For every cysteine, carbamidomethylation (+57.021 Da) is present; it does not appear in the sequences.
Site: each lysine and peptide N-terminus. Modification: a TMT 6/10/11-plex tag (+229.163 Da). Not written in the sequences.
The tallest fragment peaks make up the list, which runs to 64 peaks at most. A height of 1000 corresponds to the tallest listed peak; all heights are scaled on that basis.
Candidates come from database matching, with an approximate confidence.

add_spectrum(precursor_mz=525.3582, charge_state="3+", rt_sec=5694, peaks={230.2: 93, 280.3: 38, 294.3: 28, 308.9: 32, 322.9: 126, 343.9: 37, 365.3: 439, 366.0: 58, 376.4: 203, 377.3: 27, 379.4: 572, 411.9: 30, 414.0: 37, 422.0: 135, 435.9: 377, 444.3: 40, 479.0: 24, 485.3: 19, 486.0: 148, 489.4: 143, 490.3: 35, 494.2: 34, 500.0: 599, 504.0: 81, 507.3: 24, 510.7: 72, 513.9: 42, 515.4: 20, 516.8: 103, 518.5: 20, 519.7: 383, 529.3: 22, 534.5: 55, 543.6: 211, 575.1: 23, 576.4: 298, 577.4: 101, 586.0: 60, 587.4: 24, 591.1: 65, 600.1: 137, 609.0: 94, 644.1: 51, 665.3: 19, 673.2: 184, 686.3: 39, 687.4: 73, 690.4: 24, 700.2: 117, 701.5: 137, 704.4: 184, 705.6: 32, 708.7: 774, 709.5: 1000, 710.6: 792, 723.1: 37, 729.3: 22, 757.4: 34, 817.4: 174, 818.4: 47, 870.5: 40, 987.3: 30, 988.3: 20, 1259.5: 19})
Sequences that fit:
1. KGILQSLK 99%
Molecular formula: C64[13C]12H135N14[15N]3O17
Precursor error: -0.5 ppm
Share of listed intensity explained: 44%
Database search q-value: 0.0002
Source protein: Cytosolic carboxypeptidase 1 (AGTPBP1, Q9UPW5)
Position in protein: 270-277
Order not shown by the fragments: none
Fragment assignments:
m/z 294.3: b1(2+)
m/z 322.9: b2(2+)
m/z 376.4: y1
m/z 377.3: y1 iso1
m/z 379.4: b3(2+)
m/z 435.9: b4(2+)
m/z 489.4: y2
m/z 490.3: y2 iso1
m/z 500.0: b5(2+)
m/z 519.7: precursor-H2O(3+)
m/z 534.5: b6-H2O(2+)
m/z 543.6: b6(2+)
m/z 576.4: y3
m/z 577.4: y3 iso1
m/z 587.4: b1
m/z 600.1: b7(2+)
m/z 687.4: y4-NH3
m/z 704.4: y4
m/z 705.6: y4 iso1
m/z 757.4: b3
m/z 817.4: y5
m/z 818.4: y5 iso1
m/z 870.5: b4

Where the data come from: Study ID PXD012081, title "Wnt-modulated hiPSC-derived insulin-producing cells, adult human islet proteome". The analysed material came from Homo sapiens. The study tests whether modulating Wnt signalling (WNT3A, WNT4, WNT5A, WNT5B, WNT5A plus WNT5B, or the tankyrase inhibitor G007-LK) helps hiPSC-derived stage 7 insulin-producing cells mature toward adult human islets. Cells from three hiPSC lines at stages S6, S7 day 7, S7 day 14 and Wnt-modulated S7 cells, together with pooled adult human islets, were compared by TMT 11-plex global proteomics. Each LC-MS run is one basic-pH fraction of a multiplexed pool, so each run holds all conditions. Recorded for this sample: run type: fraction series; material: hiPSC-derived pancreatic endocrine cells and adult pancreatic islets (mixed in TMT pool); extract: basic pH reversed-phase peptide fraction. Proteins were proteolysed with trypsin. Fragmentation: CID; instrument: Orbitrap Fusion. The fragment scans are low resolution (about ±0.5 m/z).